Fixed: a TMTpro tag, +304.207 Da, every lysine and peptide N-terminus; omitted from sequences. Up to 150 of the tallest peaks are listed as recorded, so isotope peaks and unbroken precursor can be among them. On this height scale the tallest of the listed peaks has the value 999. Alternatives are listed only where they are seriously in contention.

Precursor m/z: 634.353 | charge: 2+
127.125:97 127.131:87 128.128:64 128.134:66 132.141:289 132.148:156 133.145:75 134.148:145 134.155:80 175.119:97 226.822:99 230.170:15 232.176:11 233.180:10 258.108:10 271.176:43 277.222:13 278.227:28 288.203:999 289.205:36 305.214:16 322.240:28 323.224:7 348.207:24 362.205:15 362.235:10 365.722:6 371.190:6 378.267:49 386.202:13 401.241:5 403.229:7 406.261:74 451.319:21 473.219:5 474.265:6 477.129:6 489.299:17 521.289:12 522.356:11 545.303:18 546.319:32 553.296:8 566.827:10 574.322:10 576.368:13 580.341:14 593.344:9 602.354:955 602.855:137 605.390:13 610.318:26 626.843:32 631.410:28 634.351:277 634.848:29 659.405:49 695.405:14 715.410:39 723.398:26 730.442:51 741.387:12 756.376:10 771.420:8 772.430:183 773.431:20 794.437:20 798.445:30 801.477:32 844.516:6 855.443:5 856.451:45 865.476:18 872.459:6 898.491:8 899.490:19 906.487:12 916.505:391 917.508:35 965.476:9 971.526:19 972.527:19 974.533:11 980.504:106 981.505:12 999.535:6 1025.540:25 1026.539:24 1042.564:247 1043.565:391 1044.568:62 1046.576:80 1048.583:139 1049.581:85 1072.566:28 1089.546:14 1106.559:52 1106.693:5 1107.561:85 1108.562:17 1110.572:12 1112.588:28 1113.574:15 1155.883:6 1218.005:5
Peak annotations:
y1 +R: 175.119
y2 +I: 288.203
y3 +D: 403.229
y4 +A: 474.265
y5 +A: 545.303
y7 +GI: 715.410
b1 +T: 406.261
b2 +M(+15.99): 553.296
b3 +G: 610.318
b4 +I: 723.398
b5 +A: 794.437
b6 +A: 865.476
b7 +D: 980.504
y2-NH3: 271.176
y3-NH3: 386.202
y8-CH4SO: 798.445
b2-CH4SO: 489.299
b3-CH4SO: 546.319
b4-CH4SO: 659.405
b5-CH4SO: 730.442
b6-CH4SO: 801.477
b7-CH4SO: 916.505
a1: 378.267
a4: 695.405
precursor-CH4SO²⁺: 602.354
precursor²⁺: 634.351
internal AAD: 258.108
internal IAAD: 371.190
cleaved tag: 305.214
tag reporter: 127.125
tag reporter: 127.131
tag reporter: 128.128
tag reporter: 128.134
tag reporter: 132.141
tag reporter: 132.148
tag reporter: 133.145
tag reporter: 134.148
tag reporter: 134.155
y2+i: 289.205
precursor-CH4SO²⁺+i: 602.855
precursor²⁺+i: 634.848
b7-CH4SO+i: 917.508
b7+i: 981.505
Best match: TM(+15.99)GIAADIR, high
Elemental formula: C47[13C]7H95N13[15N]2O17S
Monoisotopic mass: 1266.6927 Da
Share of listed intensity explained: 69%
Backbone bonds with an ion: 8 of 8
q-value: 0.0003
Protein's organism: Bdellovibrio bacteriovorus
Precursor neutral mass: 1266.691 Da
Stretches of unproven order: none

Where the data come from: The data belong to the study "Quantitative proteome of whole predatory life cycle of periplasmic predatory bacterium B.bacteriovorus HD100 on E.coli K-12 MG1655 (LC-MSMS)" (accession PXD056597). Sample organism: Bdellovibrio bacteriovorus HD100. Sample conditions: strain: HD100 and K-12 MG1655; material: cell pellet; genotype: wild type; medium: Ca/HEPES buffer. Peptides were generated by digestion with trypsin. Acquisition instrument: Orbitrap Fusion Lumos.